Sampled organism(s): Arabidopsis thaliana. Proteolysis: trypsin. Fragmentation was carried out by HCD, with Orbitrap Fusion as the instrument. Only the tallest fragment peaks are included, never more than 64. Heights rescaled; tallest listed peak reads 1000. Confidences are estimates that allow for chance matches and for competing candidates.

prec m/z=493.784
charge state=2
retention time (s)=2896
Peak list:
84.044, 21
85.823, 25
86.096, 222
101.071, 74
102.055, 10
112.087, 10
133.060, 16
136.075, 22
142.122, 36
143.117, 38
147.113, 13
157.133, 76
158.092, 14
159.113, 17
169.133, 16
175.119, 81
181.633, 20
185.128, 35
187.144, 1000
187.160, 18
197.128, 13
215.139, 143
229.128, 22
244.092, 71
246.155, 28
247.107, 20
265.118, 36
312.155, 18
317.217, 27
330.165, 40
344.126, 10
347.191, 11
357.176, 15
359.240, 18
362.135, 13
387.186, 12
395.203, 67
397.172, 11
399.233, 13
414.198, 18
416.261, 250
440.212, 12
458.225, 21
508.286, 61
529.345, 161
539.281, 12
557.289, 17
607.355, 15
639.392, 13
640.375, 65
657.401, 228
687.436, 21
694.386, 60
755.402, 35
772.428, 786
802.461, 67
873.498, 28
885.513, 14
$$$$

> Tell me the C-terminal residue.
Arginine (R)

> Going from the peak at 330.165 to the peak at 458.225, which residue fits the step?
Gap: 128.060 | Match: glutamine (Q) | Residue mass: 128.059

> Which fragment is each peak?
175.119: y(1) +R
246.155: y(2) +A
359.240: y(3) +I
416.261: y(4) +G
529.345: y(5) +L
657.401: y(6) +Q
772.428: y(7) +D
885.513: y(8) +I
215.139: b(2) +TI
330.165: b(3) +D
458.225: b(4) +Q
158.092: y(1)-NH3
229.128: y(2)-NH3
399.233: y(4)-NH3
640.375: y(6)-NH3
755.402: y(7)-NH3
197.128: b(2)-H2O
312.155: b(3)-H2O
440.212: b(4)-H2O
187.144: a(2)
157.133: int(IA-CO)
185.128: int(IA)
244.092: int(DQ)
357.176: int(IDQ)
414.198: int(DQLG)
84.044: imm Q-NH3
86.096: imm L/I
101.071: imm Q
112.087: imm R-NH3

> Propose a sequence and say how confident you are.
TIDQLGIAR
How sure: near certain

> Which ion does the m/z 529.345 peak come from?
m/z 529.345 corresponds to y(5), i.e. the last 5 residues (LGIAR), charge 1+.

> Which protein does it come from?
Chaperonin 60 subunit alpha 1, chloroplastic (CPN60A1, P21238), residues 357 to 365; number of other genes with the same peptide: 1.

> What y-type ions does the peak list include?
y1, y2, y3, y4, y5, y6, y7 and y8.

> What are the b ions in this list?
b2, b3 and b4.